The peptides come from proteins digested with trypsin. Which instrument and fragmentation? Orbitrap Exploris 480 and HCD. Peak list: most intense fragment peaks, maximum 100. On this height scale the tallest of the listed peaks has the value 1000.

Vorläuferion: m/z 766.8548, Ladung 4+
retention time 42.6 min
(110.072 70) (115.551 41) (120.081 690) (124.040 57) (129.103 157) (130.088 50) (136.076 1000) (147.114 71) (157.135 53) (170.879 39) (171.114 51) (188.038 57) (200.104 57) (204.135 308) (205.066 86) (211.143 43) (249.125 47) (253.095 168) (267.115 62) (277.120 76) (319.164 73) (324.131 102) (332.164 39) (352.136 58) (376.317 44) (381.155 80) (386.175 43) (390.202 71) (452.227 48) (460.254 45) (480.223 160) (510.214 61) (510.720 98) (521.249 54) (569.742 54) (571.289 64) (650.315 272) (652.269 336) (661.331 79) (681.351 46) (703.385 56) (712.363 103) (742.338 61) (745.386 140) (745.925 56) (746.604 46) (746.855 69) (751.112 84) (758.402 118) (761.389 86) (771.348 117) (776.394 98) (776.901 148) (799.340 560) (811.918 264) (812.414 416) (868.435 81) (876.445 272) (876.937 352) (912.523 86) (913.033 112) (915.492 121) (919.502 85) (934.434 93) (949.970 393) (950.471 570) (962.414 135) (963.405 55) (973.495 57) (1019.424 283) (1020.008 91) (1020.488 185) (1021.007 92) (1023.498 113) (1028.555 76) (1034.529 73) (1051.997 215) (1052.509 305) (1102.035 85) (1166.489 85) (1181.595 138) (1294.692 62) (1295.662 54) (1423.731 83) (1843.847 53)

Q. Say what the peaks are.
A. y1+ at 147.114 | y2+ at 204.135 | y3+ at 319.164 | y4+ at 390.202 | y6+ at 650.315 | y8+ at 919.502 | y8++ at 460.254 | y9+ at 1034.529 | y10+ at 1181.595 | y11+ at 1294.692 | y12+ at 1423.731 | y12++ at 712.363 | y13++ at 776.394 | y14++ at 811.918 | y15++ at 876.445 | y16++ at 949.970 | y17++ at 1023.498 | y18++ at 1051.997 | b2+ at 253.095 | b3+ at 324.131 | b4+ at 381.155 | b5+ at 480.223 | b7+ at 652.269 | b8+ at 799.340 | b9+ at 962.414 | b10+ at 1019.424 | b10++ at 510.214 | y1-H2O+ at 129.103 | y1-NH3+ at 130.088 | y7-H2O+ at 745.386 | a5+ at 452.227 | a8+ at 771.348 | internal AQ at 200.104 | internal GM(ox) at 205.066 | internal FE-CO at 249.125 | internal FE at 277.120 | internal PYA at 332.164 | internal GM(ox)F at 352.136 | imm(H) at 110.072 | imm(F) at 120.081 | imm(Y) at 136.076 | y13++ iso1 at 776.901 | y14++ iso1 at 812.414 | y16++ iso1 at 950.471

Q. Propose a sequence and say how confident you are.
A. DHAGVGDFYGM(ox)FEAQEIFDRIPYADGK
Conf.: very strong
Lower-ranked matches: none in contention

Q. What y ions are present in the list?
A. y1, y2, y3, y4, y6, y8, y9, y10, y11, y12, y13, y14, y15, y16, y17 and y18.